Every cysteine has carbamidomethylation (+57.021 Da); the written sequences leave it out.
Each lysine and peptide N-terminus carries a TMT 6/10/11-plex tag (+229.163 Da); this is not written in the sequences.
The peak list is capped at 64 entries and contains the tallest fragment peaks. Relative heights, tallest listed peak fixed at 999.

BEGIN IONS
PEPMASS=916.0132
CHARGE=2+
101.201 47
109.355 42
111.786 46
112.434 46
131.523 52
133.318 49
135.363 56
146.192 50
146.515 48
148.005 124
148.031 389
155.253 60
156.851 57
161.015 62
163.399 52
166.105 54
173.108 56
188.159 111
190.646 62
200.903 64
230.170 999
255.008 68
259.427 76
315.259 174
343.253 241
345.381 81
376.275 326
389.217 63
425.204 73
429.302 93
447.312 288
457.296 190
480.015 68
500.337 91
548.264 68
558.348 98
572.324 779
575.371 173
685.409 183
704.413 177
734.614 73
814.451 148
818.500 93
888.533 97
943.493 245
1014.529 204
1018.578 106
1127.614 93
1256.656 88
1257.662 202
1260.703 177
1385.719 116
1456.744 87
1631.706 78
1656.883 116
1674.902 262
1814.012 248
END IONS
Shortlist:
1) LNDLEEALQ(+0.98)QAK: very strong, 99%
Intensity explained: 56%; Cleavages seen: 11 of 11; Protein match: Keratin, type II cytoskeletal 2 epidermal (KRT2, P35908); Organism: Homo sapiens
Annotation: whole tag (230.170), a1 (315.259), b1 (343.253), y1 (376.275), a2 (429.302), y2 (447.312), b2 (457.296), y3-NH3 (558.348), b3 (572.324), y3 (575.371), b4 (685.409), y4 (704.413), b5 (814.451), y6 (888.533), b6 (943.493), b7 (1014.529), b8 (1127.614), b9 (1256.656)

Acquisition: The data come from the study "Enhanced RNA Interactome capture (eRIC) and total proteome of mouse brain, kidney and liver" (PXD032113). Taxon: Mus musculus. The sample: strain: C57BL/6J; genotype: wild type. Enzyme: trypsin. Mass spectrometer: Orbitrap Fusion Lumos.